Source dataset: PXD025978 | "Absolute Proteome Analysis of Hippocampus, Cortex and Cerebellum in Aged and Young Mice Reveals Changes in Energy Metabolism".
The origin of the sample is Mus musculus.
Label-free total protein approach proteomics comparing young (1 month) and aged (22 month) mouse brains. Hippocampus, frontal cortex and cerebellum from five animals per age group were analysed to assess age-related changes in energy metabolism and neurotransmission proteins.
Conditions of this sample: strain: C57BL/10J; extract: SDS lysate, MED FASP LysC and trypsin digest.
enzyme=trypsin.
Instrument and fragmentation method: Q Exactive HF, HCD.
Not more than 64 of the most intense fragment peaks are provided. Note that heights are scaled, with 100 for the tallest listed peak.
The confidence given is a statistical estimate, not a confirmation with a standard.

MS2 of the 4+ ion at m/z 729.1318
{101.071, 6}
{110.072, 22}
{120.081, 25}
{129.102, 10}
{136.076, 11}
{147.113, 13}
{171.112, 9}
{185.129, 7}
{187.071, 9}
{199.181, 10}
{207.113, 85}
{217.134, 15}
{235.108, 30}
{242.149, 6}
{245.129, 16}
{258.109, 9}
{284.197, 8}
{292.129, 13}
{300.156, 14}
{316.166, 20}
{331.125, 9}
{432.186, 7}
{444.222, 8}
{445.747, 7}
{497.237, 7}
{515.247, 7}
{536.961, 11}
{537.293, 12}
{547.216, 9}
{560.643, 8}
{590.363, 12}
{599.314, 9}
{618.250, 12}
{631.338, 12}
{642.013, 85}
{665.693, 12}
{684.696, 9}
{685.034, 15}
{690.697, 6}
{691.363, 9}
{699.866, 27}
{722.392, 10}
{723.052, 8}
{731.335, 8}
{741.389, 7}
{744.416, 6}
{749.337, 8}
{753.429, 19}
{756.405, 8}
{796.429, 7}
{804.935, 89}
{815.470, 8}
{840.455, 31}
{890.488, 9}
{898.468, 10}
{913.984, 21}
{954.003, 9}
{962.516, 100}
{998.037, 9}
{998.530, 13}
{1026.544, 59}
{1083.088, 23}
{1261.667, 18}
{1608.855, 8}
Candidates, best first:
#1 SFGSADALLGAPFAPLHGGGSLHYSLSRK: 0.99
Modified residues: none; Elemental formula: C132H201N37O38; Calculated monoisotopic mass: 2912.4933 Da; Precursor error: +1.6 ppm; Explained intensity: 90%; Species: Mus musculus; Precursor neutral mass: 2912.498 Da; Specificity: one end was not made by the enzyme; Order taken from the database: S1-F2, S4-L8, G18-L22, S25-R28
Marked peaks: 147.113 [y1+]; 590.363 [y5+]; 753.429 [y6+]; 890.488 [y7+]; 445.747 [y7++]; 1261.667 [y12+]; 631.338 [y12++]; 699.866 [y13++]; 756.405 [y14++]; 1608.855 [y15+]; 804.935 [y15++]; 536.961 [y15+++]; 840.455 [y16++]; 560.643 [y16+++]; 913.984 [y17++]; 962.516 [y18++]; 642.013 [y18+++]; 998.037 [y19++]; 665.693 [y19+++]; 1026.544 [y20++]; 684.696 [y20+++]; 1083.088 [y21++]; 722.392 [y21+++]; 235.108 [b2+]; 292.129 [b3+]; 129.102 [y1-H2O+]; 537.293 [y9-NH3++]; 691.363 [y13-NH3++]; 796.429 [y15-NH3++]; 954.003 [y18-NH3++]; 432.186 [b5-H2O+]; 547.216 [b6-H2O+]; 618.250 [b7-H2O+]; 731.335 [b8-H2O+]; 207.113 [a2+]; 171.112 [LG internal]; 185.129 [AL internal]; 187.071 [AD internal]; 217.134 [PF-CO internal]; 242.149 [LGA internal]; 245.129 [PF internal]; 258.109 [ADA internal]; 284.197 [LLG internal]; 300.156 [DAL internal]; 316.166 [APF internal]; 331.125 [GSAD internal]; 110.072 [imm(H)]; 120.081 [imm(F)]; 136.076 [imm(Y)]; 685.034 [y20+++ iso1]